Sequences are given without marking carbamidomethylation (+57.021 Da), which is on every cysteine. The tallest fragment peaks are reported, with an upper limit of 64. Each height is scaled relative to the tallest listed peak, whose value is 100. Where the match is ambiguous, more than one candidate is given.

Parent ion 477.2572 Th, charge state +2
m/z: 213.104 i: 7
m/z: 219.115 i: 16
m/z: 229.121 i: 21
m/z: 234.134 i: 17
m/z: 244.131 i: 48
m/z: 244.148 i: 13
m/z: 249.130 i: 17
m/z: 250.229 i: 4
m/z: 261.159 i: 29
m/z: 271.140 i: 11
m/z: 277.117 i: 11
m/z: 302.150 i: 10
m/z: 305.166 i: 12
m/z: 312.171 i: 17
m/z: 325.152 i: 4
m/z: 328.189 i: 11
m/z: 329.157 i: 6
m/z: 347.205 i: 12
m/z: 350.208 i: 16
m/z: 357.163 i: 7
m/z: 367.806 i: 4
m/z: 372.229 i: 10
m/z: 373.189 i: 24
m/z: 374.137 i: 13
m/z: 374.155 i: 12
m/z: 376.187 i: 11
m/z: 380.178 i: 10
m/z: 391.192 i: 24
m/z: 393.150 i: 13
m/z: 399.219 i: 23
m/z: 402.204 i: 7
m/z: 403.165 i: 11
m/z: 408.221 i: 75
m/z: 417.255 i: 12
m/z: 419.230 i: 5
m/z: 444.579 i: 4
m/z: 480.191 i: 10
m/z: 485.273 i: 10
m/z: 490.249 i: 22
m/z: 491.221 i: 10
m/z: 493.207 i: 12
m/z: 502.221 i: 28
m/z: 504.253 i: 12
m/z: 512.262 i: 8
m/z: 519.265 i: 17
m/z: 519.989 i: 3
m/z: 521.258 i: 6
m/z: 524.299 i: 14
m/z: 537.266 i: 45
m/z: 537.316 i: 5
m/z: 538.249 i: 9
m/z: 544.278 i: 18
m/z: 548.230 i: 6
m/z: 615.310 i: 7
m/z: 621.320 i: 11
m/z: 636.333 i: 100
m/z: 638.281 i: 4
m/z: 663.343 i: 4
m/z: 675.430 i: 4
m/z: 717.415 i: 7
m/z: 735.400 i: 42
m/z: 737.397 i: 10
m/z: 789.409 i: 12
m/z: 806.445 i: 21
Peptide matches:
  FAVVEFNK (confidence 99%)
Bond coverage: 6 of 7; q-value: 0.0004
Peak identities: 261.16 y2 +NK, 408.22 y3 +F, 537.27 y4 +E, 636.33 y5 +V, 735.40 y6 +V, 806.45 y7 +A, 219.12 b2 +FA, 417.26 b4 +VV, 244.13 y2-NH3, 391.19 y3-NH3, 519.27 y4-H2O, 789.41 y7-NH3, 229.12 internal-VE, 277.12 internal-EF, 328.19 internal-VVE, 376.19 internal-VEF

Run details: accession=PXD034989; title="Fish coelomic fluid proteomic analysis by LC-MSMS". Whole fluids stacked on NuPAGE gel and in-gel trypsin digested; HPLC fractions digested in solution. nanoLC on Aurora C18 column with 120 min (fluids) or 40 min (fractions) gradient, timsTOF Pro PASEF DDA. Peptides were produced with trypsin as the protease. Tandem mass spectra were obtained on timsTOF Pro.